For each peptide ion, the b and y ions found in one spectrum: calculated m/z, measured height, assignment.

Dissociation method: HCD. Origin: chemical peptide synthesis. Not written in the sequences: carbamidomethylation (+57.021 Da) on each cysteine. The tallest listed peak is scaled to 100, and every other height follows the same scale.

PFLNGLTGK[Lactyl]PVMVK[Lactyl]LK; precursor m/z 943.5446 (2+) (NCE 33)
886.543 : 100 (y7); 245.128 : 76 (b2); 1244.728 : 47 (y10); 460.313 : 41 (y3); 1143.681 : 31 (y9)
690.422 : 22 (y5); 358.213 : 20 (b3); 1414.834 : 19 (y12); 559.381 : 18 (y4); 1528.877 : 14 (y13)
1000.546 : 13 (b9); 472.255 : 13 (b4); 260.197 : 12 (y2); 529.277 : 10 (b5); 1086.659 : 10 (y8)
147.113 : 9 (y1); 1357.812 : 8 (y11); 1641.961 : 7 (y14); 642.361 : 6 (b6); 1196.667 : 6 (b11)
800.430 : 4 (b8); 1426.776 : 4 (b13); 1327.708 : 3 (b12); 789.490 : 3 (y6); 743.409 : 2 (b7)

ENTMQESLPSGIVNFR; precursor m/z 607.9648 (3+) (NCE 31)
889.489 : 100 (y8); 175.119 : 82 (y1); 792.436 : 62 (y7); 445.248 : 60 (y8²⁺); 345.140 : 41 (b3)
705.404 : 36 (y6); 535.299 : 32 (y4); 1002.573 : 26 (y9); 545.306 : 19 (y10²⁺); 604.240 : 18 (b5)
436.230 : 13 (y3); 244.093 : 12 (b2); 322.187 : 9 (y2); 501.790 : 9 (y9²⁺); 648.383 : 8 (y5)
820.314 : 6 (b7); 733.282 : 6 (b6); 476.181 : 6 (b4); 673.857 : 3 (y12²⁺); 739.377 : 3 (y13²⁺)
1346.706 : 2 (y12); 933.398 : 1 (b8)

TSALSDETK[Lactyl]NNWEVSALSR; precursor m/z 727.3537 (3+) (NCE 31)
761.415 : 100 (y7); 533.304 : 82 (y5); 632.373 : 78 (y6); 260.124 : 39 (b3); 1061.537 : 38 (y9)
375.235 : 33 (y3); 175.119 : 29 (y1); 947.495 : 26 (y8); 373.208 : 21 (b4); 446.272 : 21 (y4)
704.310 : 12 (b7); 189.087 : 12 (b2); 1375.696 : 9 (y11); 474.251 : 6 (y8²⁺); 1419.639 : 6 (b12)
381.211 : 5 (y7²⁺); 503.240 : 4 (b9²⁺); 824.378 : 4 (b14²⁺); 688.352 : 3 (y11²⁺)

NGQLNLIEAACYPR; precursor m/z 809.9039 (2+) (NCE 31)
866.383 : 100 (y7); 300.130 : 86 (b3); 175.119 : 78 (y1); 1092.551 : 39 (y9); 979.467 : 38 (y8)
737.340 : 35 (y6); 1206.594 : 32 (y10); 666.303 : 30 (y5); 413.214 : 29 (b4); 640.341 : 26 (b6)
172.072 : 15 (b2); 595.266 : 13 (y4); 753.425 : 8 (b7); 752.882 : 6 (y13²⁺); 724.372 : 3 (y12²⁺)
953.505 : 2 (b9); 882.468 : 1 (b8); 603.800 : 1 (y10²⁺); 1184.573 : 1 (b11)

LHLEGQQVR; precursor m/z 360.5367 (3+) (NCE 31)
175.119 : 100 (y1); 402.246 : 79 (y3); 251.150 : 78 (b2); 274.187 : 54 (y2); 364.234 : 43 (b3)
550.298 : 18 (b5); 493.277 : 13 (b4); 247.142 : 11 (b4²⁺); 275.653 : 8 (b5²⁺); 678.357 : 7 (b6)
530.305 : 5 (y4); 806.416 : 4 (b7); 587.326 : 2 (y5); 201.627 : 2 (y3²⁺); 483.759 : 1 (y8²⁺)
137.597 : 1 (y2²⁺); 339.682 : 1 (b6²⁺)

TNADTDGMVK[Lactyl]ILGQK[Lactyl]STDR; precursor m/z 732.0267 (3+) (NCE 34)
863.422 : 100 (y7); 976.506 : 66 (y8); 175.119 : 64 (y1); 478.226 : 27 (y4); 1089.590 : 24 (y9)
678.342 : 24 (y5); 216.098 : 22 (b2); 905.367 : 19 (b9); 806.400 : 17 (y6); 1289.706 : 16 (y10)
806.299 : 11 (b8); 287.135 : 9 (b3); 1105.483 : 9 (b10); 488.757 : 7 (y8²⁺); 391.194 : 7 (y3)
402.162 : 5 (b4); 553.245 : 4 (b10²⁺)

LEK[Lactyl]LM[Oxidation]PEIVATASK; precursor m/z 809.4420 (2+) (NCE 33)
915.515 : 100 (y9); 305.182 : 83 (y3); 443.250 : 60 (b3); 147.113 : 54 (y1); 1062.550 : 25 (y10)
477.267 : 19 (y5); 576.335 : 16 (y6); 243.134 : 15 (b2)

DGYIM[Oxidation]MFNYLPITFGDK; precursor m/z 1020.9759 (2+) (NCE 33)
777.414 : 100 (y7); 336.119 : 37 (b3); 567.277 : 36 (y5); 466.230 : 23 (y4); 890.498 : 21 (y8)
319.161 : 15 (y3); 1314.673 : 13 (y11); 1053.562 : 13 (y9); 1167.604 : 12 (y10); 449.203 : 10 (b4)
596.238 : 8 (b5); 1445.713 : 7 (y12); 147.113 : 7 (y1); 262.140 : 5 (y2); 727.279 : 4 (b6)
680.361 : 4 (y6); 173.056 : 3 (b2); 1151.454 : 2 (b9); 1592.749 : 1 (y13)

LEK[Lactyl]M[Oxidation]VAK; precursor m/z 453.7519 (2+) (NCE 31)
664.370 : 100 (y5); 793.412 : 75 (y6); 243.134 : 40 (b2); 147.113 : 36 (y1); 218.150 : 22 (y2)
464.254 : 16 (y4); 443.250 : 14 (b3); 590.285 : 10 (b4); 317.218 : 8 (y3); 689.354 : 4 (b5)
295.646 : 3 (b4²⁺); 332.689 : 2 (y5²⁺); 345.181 : 2 (b5²⁺); 397.210 : 2 (y6²⁺); 760.391 : 1 (b6)